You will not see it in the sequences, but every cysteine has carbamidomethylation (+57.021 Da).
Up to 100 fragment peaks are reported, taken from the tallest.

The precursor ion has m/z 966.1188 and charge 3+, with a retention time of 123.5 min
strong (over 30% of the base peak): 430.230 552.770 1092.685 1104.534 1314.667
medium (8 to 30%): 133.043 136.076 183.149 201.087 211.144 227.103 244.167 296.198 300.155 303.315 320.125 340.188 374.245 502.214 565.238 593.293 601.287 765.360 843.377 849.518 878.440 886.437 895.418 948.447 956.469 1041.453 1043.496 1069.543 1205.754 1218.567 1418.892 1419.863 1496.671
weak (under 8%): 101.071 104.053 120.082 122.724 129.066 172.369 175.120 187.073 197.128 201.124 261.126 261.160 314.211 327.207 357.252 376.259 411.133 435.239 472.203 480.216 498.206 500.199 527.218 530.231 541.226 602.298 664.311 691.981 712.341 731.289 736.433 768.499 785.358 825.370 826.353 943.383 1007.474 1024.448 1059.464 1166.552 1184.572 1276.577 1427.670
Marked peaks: 175.120 -> y(1) +R, 565.238 -> y(4) +TCE, 664.311 -> y(5) +V, 765.360 -> y(6) +T, 878.440 -> y(7) +L, 1007.474 -> y(8) +E, 1104.534 -> y(9) +P, 552.770 -> y(9)++, 1314.667 -> y(11) +PI, 187.073 -> b(2) +DA, 530.231 -> b(5) +NQT, 731.289 -> b(7) +NS, 1059.464 -> b(10) +QTV, 943.383 -> b(9)-NH3, 1041.453 -> b(10)-H2O, 340.188 -> int. IPE, 411.133 -> int. SYC, 101.071 -> Q immonium, 133.043 -> C(cam) immonium, 136.076 -> Y immonium
What it could be: {"DANQTNSQTVSYCLPIPELTVTCER": "99%"}
Molecular formula: C120H194N34O45S2; Calculated mass: 2895.3379 Da; Precursor error: -1.1 ppm; Share of listed intensity explained: 37%; Cleavages seen: 12 of 24; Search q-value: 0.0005; Measured neutral mass: 2895.335 Da; Order taken from the database: D1-A2, N3-T5, N6-S7, Q8-V10, S11-L14, P15-I16, T22-E24

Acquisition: The digesting enzyme was trypsin. The method of fragmentation was HCD.